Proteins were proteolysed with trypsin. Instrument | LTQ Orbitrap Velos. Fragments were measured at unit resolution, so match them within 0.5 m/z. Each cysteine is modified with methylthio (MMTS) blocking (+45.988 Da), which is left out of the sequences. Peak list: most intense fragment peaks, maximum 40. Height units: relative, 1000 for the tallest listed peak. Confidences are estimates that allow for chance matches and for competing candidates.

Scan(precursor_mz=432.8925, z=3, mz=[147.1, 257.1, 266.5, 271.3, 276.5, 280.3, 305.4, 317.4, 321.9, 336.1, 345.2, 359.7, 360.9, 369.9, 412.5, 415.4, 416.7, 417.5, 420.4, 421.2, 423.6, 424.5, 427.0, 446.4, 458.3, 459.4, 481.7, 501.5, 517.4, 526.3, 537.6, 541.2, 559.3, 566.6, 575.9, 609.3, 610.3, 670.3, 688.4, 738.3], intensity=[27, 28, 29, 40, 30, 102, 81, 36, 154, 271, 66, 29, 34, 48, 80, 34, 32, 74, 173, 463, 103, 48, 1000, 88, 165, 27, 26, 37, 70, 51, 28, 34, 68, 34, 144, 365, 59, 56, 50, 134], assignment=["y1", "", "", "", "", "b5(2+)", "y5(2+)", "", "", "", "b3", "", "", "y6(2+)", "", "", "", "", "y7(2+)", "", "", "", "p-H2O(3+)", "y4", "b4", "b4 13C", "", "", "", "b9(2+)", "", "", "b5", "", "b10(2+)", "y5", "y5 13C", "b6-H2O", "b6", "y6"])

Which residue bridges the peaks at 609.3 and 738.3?
gap=129.0; residue=glutamate (E); residue mass=129.0

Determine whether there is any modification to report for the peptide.
No, there is none to report.

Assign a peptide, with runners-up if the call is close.
RMGLTEYEAVK
Assignment confidence: 99%

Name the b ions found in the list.
b3, b4, b5, b6, b9 and b10.

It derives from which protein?
arginine kinase (BEMITA_LOCUS9986, A0A9P0CE32), residues 530 to 540 (other genes whose proteins hold it: 1).

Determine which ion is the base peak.
m/z 427.0 represents p-H2O(3+), namely the whole peptide after loss of water.

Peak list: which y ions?
y1, y4, y5, y6 and y7.